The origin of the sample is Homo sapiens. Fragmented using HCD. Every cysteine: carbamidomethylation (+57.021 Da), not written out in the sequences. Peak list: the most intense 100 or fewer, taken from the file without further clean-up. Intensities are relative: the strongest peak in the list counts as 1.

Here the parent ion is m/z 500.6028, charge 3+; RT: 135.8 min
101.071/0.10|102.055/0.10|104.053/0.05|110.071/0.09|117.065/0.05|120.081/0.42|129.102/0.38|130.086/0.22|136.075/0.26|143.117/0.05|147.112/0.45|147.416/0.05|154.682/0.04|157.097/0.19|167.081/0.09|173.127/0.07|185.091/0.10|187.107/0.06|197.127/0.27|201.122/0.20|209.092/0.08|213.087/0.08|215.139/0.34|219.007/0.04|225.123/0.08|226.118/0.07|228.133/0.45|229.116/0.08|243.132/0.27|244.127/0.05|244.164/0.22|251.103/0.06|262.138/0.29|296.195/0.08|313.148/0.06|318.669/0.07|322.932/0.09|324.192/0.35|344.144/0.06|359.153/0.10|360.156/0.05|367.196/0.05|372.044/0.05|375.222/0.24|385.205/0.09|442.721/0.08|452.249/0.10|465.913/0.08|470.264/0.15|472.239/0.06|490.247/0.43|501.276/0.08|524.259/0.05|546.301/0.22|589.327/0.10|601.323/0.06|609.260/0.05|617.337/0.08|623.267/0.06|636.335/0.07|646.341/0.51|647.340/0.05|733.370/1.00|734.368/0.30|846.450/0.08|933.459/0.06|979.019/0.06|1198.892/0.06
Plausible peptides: {"ELVQPSISGVDLDK": 0.99}
Modifications: none | Explained intensity: 71% | Bond coverage: 10 of 13 | Protein match: Secretagogin (SCGN, O76038) | Location: 231-244 | Precursor neutral mass: 1498.787 Da
Peak labels: 733.370 -> y7, 646.341 -> y6, 147.112 -> y1, 228.133 -> int VQ, 490.247 -> y4, 129.102 -> y1-H2O, 324.192 -> b3-H2O, 215.139 -> a2, 734.368 -> y7 isotope, 262.138 -> y2, 243.132 -> b2, 375.222 -> y3, 130.086 -> y1-NH3, 201.122 -> int SI, 157.097 -> int GV, 470.264 -> b4, 452.249 -> b4-H2O, 102.055 -> a1, 185.091 -> int PS, 101.071 -> Q immonium, 359.153 -> int SGVD, 589.327 -> y5, 385.205 -> int PSIS, 167.081 -> int PS-H2O, 229.116 -> int DL, 225.123 -> b2-H2O, 846.450 -> y8, 173.127 -> int SI-CO, 226.118 -> int QP, 636.335 -> b6-H2O, 472.239 -> y4-H2O, 313.148 -> int QPS, 344.144 -> int DLD, 647.340 -> y6 isotope, 244.127 -> y2-H2O, 360.156 -> int SGVD isotope, 367.196 -> y7++